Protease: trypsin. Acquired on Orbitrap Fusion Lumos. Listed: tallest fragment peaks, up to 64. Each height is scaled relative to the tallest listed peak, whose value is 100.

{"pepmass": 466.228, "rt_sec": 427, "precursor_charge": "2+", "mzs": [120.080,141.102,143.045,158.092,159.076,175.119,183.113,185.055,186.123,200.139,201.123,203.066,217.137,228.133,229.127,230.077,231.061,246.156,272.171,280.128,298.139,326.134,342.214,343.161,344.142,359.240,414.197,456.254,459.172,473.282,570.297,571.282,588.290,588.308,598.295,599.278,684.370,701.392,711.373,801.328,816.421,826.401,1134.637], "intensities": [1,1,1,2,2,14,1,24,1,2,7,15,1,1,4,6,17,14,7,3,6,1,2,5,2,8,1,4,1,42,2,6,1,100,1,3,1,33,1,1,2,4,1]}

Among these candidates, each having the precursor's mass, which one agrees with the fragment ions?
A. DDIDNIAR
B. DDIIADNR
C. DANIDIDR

Choose A, DDIDNIAR. Count the b and y ions that match: 10 for A, 6 for B and 3 for C.

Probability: 0.99
Peak annotations: 588.308 -> y5+; 473.282 -> y4+; 701.392 -> y6+; 231.061 -> b2+; 203.066 -> a2+; 175.119 -> y1+; 246.156 -> y2+; 359.240 -> y3+; 230.077 -> int. DN; 571.282 -> y5-NH3+; 343.161 -> int. IDN; 456.254 -> y4-NH3+; 229.127 -> y2-NH3+; 570.297 -> y5-H2O+; 816.421 -> y7+; 344.142 -> b3+; 158.092 -> y1-NH3+; 342.214 -> y3-NH3+; 200.139 -> int. NI-CO; 684.370 -> y6-NH3+; 326.134 -> b3-H2O+; 459.172 -> b4+; 414.197 -> int. DNIA; 228.133 -> int. NI